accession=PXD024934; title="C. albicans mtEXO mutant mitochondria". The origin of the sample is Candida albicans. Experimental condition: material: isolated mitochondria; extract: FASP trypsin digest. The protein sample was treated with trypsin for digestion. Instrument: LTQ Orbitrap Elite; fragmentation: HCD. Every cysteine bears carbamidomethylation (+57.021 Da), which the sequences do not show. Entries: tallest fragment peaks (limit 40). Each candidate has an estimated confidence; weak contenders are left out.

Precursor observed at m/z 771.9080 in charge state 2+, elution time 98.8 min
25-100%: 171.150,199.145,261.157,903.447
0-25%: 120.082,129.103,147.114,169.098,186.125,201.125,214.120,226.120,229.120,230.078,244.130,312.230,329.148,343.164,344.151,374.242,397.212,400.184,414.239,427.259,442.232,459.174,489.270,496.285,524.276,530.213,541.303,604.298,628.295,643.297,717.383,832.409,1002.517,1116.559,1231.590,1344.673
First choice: VVLDNVADLDDINK (confidence 99%)
Calculated mass: 1541.7937 Da | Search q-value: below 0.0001 | Taxon: Candida albicans | Measured neutral mass: 1541.801 Da | Order not shown by the fragments: none
Peak labels:
147.114  y1
261.157  y2
374.242  y3
489.270  y4
604.298  y5
717.383  y6
832.409  y7
903.447  y8
1002.517  y9
1116.559  y10
1231.590  y11
1344.673  y12
199.145  b2
312.230  b3
427.259  b4
541.303  b5
129.103  y1-H2O
244.130  y2-NH3
524.276  b5-NH3
171.150  a2
186.125  int. NV-CO
201.125  int. LD-CO
214.120  int. NV
229.120  int. LD
230.078  int. DN
329.148  int. DNV
343.164  int. LDN
400.184  int. DNVA
442.232  int. VLDN
459.174  int. DLDD